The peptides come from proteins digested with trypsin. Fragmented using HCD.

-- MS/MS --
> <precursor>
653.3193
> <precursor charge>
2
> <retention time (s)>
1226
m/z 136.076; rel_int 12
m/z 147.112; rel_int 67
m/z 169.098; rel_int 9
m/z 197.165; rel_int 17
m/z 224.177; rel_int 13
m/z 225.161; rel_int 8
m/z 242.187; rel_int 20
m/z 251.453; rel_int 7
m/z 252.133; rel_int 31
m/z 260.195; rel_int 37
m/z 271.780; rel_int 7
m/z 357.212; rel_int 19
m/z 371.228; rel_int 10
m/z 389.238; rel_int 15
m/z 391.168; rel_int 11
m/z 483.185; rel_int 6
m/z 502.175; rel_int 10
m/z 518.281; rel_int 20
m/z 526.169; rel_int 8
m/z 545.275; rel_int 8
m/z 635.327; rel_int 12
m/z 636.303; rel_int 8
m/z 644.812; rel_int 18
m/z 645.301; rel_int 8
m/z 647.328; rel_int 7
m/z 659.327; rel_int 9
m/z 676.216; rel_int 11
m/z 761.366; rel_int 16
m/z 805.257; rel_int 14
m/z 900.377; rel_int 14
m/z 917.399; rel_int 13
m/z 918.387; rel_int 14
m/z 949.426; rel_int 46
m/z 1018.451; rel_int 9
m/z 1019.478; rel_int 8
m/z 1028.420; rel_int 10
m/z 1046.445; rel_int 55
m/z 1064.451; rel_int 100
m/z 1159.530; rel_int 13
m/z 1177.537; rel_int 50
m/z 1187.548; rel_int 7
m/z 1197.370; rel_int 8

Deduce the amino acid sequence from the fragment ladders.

Since the precursor at m/z 653.3193 has charge 2+, its neutral mass is 1304.624 Da.

The y series is read from the C-terminus and starts from water plus a proton (19.018):
y1 147.112: +128.094 = K
y2 260.195: +113.083 = L/I
y3 389.238: +129.043 = E
y4 518.281: +129.043 = E
y5 647.328: +129.047 = E
y6 761.366: +114.038 = N
y8 949.426: +188.060 = possibly G + M, or S + T (order not shown)
y9 1064.451: +115.025 = D
y10 1177.537: +113.086 = L/I
From the last y ion up to MH+: 128.09 = K

b ladder, read from the N-terminal end, beginning with a proton (1.007):
b2 242.187: +241.180 = possibly K + L/I (order not shown)
b3 357.212: +115.025 = D
b5 545.275: +188.063 = possibly G + M, or S + T (order not shown)
b? 917.399: +372.124 = unidentified residues
b? 1046.445: +129.046 = E
b? 1159.530: +113.085 = L/I
Delta mass, final b ion to full peptide (MH+ minus water): 128.09 = K

From these steps alone: KLD[188.063]NEEELK. Any L could be I.

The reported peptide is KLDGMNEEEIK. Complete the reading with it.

The gap of 188.063 is GM, calculated 188.062.
Calculated mass 1304.628 Da; observed 1304.624 Da.

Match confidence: 99%
Assignments:
| m/z | ion |
|---|---|
| 1064.451 | y9 |
| 147.112 | y1 |
| 1046.445 | b9 |
| 1177.537 | y10 |
| 949.426 | y8 |
| 260.195 | y2 |
| 242.187 | b2 |
| 518.281 | y4 |
| 357.212 | b3 |
| 644.812 | precursor-NH3 2+ |
| 761.366 | y6 |
| 389.238 | y3 |
| 900.377 | b8-NH3 |
| 917.399 | b8 |
| 224.177 | b2-H2O |
| 1159.530 | b10 |
| 502.175 | int(NEEE) |
| 371.228 | y3-H2O |
| 1028.420 | b9-H2O |
| 1018.451 | a9 |
| 545.275 | b5 |
| 225.161 | b2-NH3 |
| 647.328 | y5 |